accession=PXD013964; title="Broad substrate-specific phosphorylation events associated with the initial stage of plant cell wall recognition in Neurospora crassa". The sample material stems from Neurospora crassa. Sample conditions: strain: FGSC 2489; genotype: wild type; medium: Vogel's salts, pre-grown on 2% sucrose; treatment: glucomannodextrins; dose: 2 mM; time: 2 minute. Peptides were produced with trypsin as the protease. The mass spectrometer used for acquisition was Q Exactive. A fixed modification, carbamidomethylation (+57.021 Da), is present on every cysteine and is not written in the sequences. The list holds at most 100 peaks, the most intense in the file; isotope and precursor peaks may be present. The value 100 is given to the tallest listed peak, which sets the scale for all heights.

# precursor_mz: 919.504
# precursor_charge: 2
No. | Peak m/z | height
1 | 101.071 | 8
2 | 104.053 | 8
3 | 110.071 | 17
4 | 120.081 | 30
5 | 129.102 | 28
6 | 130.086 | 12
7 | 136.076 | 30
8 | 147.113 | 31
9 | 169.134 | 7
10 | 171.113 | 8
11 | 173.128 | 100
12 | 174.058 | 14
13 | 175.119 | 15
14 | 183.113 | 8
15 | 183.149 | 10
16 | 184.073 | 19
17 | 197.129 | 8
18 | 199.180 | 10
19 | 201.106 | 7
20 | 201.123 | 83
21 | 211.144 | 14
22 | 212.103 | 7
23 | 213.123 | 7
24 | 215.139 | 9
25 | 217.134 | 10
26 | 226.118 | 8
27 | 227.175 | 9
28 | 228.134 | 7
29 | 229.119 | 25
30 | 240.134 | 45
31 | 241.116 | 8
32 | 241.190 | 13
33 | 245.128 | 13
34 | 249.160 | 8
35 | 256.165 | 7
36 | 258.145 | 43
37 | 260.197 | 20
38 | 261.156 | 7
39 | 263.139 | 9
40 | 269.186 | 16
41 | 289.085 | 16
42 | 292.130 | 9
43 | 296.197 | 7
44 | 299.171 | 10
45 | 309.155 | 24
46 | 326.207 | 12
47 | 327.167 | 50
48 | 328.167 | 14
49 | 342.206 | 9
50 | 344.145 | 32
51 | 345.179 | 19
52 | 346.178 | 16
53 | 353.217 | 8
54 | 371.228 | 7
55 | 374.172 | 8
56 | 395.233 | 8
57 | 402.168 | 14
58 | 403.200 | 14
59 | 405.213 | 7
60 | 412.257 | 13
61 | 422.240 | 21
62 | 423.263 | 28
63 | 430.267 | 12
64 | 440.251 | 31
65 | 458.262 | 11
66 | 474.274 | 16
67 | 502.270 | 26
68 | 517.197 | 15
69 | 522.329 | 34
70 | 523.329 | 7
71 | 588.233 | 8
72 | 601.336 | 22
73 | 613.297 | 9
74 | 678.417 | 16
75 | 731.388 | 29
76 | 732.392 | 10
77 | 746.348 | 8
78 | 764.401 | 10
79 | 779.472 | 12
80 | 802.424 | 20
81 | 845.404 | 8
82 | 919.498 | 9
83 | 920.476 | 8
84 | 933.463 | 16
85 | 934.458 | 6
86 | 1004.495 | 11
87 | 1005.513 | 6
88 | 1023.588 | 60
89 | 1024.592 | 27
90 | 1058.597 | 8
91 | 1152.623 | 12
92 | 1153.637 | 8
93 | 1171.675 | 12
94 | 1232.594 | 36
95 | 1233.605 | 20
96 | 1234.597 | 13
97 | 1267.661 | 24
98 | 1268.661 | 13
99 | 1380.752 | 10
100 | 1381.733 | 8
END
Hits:
#1 SIGSLLDEPFTGVVYLK (99%)
Molecular formula: C86H136N18O26
Monoisotopic mass: 1836.9873 Da
Intensity explained: 60%
Cleavages seen: 13 of 16
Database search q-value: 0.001
Species: Neurospora crassa
Observed mass: 1836.993 Da
Order not fixed by the main ion series: S1-I2, P9-F10, G12-V13
Peak assignments:
| m/z | ion |
|---|---|
| 147.11 | y1 +K |
| 260.20 | y2 +L |
| 423.26 | y3 +Y |
| 522.33 | y4 +V |
| 678.42 | y6 +GV |
| 779.47 | y7 +T |
| 1023.59 | y9 +PF |
| 1152.62 | y10 +E |
| 1267.66 | y11 +D |
| 1380.75 | y12 +L |
| 201.12 | b2 +SI |
| 258.15 | b3 +G |
| 345.18 | b4 +S |
| 458.26 | b5 +L |
| 129.10 | y1-18 |
| 130.09 | y1-17 |
| 183.11 | b2-18 |
| 240.13 | b3-18 |
| 327.17 | b4-18 |
| 440.25 | b5-18 |
| 173.13 | a2 |
| 430.27 | a5 |
| 919.50 | prec^2 |
| 171.11 | int IG |
| 199.18 | int LL-28 |
| 217.13 | int PF-28 |
| 227.18 | int LL |
| 229.12 | int LD |
| 245.13 | int PF |
| 256.17 | int GVV |
| 263.14 | int VY |
| 328.17 | int PFT-18 |
| 346.18 | int PFT |
| 371.23 | int IGSL |
| 374.17 | int EPF |
| 403.20 | int PFTG |
| 405.21 | int FTGV |
| 502.27 | int PFTGV |
| 601.34 | int PFTGVV |
| 120.08 | Imm-F |
| 136.08 | Imm-Y |
| 523.33 | y4 M+1 |
| 1024.59 | y9 M+1 |
| 1268.66 | y11 M+1 |